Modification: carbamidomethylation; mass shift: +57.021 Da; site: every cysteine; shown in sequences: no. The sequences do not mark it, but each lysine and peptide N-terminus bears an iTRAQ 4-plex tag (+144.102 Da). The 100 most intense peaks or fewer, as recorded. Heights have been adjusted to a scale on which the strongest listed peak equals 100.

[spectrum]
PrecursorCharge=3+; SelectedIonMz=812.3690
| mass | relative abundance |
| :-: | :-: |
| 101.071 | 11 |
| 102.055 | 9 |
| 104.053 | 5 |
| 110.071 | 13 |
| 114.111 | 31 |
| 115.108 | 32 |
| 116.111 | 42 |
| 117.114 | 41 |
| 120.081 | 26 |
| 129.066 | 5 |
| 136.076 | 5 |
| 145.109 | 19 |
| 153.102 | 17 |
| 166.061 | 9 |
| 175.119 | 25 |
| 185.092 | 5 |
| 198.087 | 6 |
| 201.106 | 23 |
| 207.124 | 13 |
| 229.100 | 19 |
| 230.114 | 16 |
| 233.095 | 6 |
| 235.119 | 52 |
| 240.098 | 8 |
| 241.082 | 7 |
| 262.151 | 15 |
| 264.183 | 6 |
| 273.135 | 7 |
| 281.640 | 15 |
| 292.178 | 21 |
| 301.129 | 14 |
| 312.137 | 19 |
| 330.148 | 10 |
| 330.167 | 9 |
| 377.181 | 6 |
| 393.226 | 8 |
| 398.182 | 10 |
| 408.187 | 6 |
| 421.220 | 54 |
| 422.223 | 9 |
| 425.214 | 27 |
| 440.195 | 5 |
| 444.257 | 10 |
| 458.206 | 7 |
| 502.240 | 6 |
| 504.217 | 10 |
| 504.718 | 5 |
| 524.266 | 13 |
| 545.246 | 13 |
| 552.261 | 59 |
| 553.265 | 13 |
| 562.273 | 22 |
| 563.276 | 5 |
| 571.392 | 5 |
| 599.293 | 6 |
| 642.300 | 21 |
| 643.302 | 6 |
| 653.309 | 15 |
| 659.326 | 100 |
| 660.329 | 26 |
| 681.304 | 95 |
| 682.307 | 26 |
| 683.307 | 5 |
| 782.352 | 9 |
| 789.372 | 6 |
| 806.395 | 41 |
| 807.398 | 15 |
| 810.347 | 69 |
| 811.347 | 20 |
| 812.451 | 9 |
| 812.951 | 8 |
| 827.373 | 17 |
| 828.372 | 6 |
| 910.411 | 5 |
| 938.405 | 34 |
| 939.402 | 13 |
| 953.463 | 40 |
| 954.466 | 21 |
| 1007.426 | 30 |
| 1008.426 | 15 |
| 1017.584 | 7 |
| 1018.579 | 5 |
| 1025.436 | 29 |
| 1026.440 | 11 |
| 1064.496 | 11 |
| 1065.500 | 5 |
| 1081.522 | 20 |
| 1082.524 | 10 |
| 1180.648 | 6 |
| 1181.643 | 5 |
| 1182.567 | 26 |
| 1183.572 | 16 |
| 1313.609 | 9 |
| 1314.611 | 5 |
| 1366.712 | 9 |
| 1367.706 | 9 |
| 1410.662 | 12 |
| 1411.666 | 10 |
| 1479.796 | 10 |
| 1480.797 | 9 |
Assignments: 175.119 is y1, 262.151 is y2, 425.214 is y3, 562.273 is y4, 281.640 is y4^2, 659.326 is y5, 330.167 is y5^2, 806.395 is y6, 953.463 is y7, 1081.522 is y8, 1182.567 is y9, 1313.609 is y10, 1410.662 is y11, 292.178 is b1, 421.220 is b2, 552.261 is b3, 681.304 is b4, 810.347 is b5, 938.405 is b6, 1025.436 is b7, 408.187 is y3-17, 545.246 is y4-17, 642.300 is y5-17, 789.372 is y6-17, 1064.496 is y8-17, 1007.426 is b7-18, 264.183 is a1, 393.226 is a2, 524.266 is a3, 653.309 is a4, 782.352 is a5, 910.411 is a6, 185.092 is internal SP, 201.106 is internal PM-28, 207.124 is internal PH-28, 229.100 is internal PM, 230.114 is internal TQ, 233.095 is internal MT, 235.119 is internal PH, 273.135 is internal HY-28, 301.129 is internal HY, 312.137 is internal PMT-18, 330.148 is internal PMT, 377.181 is internal TQF, 398.182 is internal PHY, 458.206 is internal PMTQ, 101.071 is Q immonium, 102.055 is E immonium, 104.053 is M immonium, 110.071 is H immonium, 120.081 is F immonium, 136.076 is Y immonium, 145.109 is tag ion, 114.111 is tag reporter, 115.108 is tag reporter, 116.111 is tag reporter, 117.114 is tag reporter, 422.223 is b2 isotope, 553.265 is b3 isotope, 563.276 is y4 isotope, 643.302 is y5-17 isotope, 660.329 is y5 isotope, 682.307 is b4 isotope, 683.307 is b4 2nd isotope, 807.398 is y6 isotope, 811.347 is b5 isotope, 939.402 is b6 isotope, 954.466 is y7 isotope, 1008.426 is b7-18 isotope, 1026.440 is b7 isotope, 1065.500 is y8-17 isotope, 1082.524 is y8 isotope, 1183.572 is y9 isotope, 1314.611 is y10 isotope, 1411.666 is y11 isotope
Best hit: FEMEEQSPMTQFFPHYSR (firm)
PTMs: only the fixed ones
Molecular formula: C107[13C]3H155N26[15N]O32S2
Calculated monoisotopic mass: 2434.0844 Da
Matched intensity: 88%
Bond coverage: 17 of 17
Protein: Insulin-like peptide INSL6 (Insl6, Q9QY05)
Position in protein: 53-70
Organism: Mus musculus
Measured neutral mass: 2434.085 Da

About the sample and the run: Species sampled: Mus musculus. The sample: material: sperm; itraq mix: Cmtm4 knockout and wild type. The sample was digested using trypsin. For these measurements the instrument was Q Exactive.